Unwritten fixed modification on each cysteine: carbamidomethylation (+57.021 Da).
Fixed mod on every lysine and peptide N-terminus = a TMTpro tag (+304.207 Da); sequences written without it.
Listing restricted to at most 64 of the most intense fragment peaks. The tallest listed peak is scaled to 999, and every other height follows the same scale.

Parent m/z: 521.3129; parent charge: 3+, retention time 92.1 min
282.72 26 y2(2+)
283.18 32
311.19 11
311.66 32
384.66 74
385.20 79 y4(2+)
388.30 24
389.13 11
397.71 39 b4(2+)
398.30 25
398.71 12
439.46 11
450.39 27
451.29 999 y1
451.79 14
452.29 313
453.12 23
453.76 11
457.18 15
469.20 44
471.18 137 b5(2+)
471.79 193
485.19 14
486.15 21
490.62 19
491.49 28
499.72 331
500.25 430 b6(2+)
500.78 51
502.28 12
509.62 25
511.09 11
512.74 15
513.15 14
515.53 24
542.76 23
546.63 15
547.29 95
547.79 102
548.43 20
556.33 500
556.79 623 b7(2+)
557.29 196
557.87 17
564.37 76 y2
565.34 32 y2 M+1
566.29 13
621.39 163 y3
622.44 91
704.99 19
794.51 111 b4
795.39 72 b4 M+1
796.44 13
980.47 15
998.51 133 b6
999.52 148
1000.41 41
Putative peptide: FNLDFGLK
Confidence in the match: 0.99
Chemical formula: C62[13C]14H118N12[15N]4O18; Calculated monoisotopic mass: 1560.9161 Da; Cleavages seen: 4 of 7; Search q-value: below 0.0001; Source protein: Aminopeptidase N (KY5_7107c, A0A291QL00); Species: Streptomyces formicae; Residues whose order the peaks leave open: F1-D4

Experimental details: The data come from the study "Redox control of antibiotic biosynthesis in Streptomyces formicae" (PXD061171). The sample material stems from Streptomyces formicae. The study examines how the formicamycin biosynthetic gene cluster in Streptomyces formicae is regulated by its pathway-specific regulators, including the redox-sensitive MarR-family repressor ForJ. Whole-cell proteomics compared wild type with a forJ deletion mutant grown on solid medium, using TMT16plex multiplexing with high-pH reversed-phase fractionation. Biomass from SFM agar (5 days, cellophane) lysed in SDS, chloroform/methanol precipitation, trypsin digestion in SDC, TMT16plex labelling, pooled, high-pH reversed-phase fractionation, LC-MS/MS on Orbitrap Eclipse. Sample details: material: whole-cell biomass; medium: SFM agar; time: 5 days growth. Enzyme: trypsin. Fragmentation by CID; spectra measured on Orbitrap Eclipse. Fragment m/z values are accurate only to about 0.5.